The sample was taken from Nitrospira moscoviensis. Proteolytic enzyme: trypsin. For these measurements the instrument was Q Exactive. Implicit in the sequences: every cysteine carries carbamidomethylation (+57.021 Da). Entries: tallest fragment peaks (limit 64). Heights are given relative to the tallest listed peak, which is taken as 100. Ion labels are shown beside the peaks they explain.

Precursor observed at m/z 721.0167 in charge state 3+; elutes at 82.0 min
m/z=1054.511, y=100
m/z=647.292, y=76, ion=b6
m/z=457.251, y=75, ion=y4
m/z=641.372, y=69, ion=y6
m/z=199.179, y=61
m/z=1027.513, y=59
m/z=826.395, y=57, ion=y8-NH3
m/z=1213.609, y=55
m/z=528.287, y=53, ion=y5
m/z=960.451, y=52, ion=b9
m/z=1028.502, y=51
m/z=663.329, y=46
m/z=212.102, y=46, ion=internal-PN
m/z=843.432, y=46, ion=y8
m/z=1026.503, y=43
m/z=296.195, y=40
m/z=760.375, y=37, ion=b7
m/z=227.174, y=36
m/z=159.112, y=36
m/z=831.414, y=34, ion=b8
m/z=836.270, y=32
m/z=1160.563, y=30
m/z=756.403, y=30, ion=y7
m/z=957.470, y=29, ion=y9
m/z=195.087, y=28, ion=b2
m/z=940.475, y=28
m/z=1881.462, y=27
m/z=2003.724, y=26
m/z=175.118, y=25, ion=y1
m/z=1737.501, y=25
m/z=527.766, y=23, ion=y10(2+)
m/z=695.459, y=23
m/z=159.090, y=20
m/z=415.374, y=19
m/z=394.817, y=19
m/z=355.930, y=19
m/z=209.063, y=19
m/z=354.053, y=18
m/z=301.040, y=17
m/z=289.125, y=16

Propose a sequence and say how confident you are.
HGFSAFLAEFPNSDLAPNAR [99%]

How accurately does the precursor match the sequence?
Theoretical m/z = 721.0202, thus error = -4.9 ppm.

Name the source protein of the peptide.
Putative Tol-Pal system protein YbgF (Modular protein) (NITMOv2_3694, A0A0K2GGL8), residues 426 to 445.